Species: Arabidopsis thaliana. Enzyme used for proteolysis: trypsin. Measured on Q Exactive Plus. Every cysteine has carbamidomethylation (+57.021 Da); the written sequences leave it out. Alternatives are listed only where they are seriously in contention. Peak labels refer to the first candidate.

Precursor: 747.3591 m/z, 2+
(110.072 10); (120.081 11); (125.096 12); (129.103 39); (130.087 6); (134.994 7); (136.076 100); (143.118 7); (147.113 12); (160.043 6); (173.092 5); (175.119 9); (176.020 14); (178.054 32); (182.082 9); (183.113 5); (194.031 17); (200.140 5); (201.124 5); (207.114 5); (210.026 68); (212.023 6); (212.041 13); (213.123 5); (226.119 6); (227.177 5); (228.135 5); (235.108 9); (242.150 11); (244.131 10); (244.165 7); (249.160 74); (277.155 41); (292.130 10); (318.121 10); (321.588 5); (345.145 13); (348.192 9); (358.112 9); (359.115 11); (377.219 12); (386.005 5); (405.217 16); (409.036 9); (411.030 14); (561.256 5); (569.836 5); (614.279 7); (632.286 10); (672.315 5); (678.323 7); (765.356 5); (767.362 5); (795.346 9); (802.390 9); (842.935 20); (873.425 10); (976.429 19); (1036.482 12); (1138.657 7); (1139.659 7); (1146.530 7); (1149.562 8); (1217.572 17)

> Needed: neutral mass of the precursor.
With 1.00728 as the proton mass, (m/z − 1.00728) × 2 = 1492.704 Da.

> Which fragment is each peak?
{"Y immonium": 136.076, "y(1)": 182.082, "AGI internal": 242.150, "a(2)": 249.160, "b(2)": 277.155, "YAG internal": 292.130, "y(2)": 345.145, "b(3)": 348.192, "a(4)": 377.219, "b(4)": 405.217, "y(8)": 976.429, "y(10)": 1146.530, "y(11)": 1217.572}

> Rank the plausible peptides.
IYAGISEDKTAYY (near certain)

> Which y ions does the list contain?
y1, y2, y8, y10 and y11.

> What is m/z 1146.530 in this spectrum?
The peak at m/z 1146.530 is the ion y(10), which here means the last 10 residues (GISEDKTAYY), charge 1+.

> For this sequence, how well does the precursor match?
With a calculated m/z of 747.3616, the error comes to -3.3 ppm.

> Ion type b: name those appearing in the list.
b2, b3 and b4.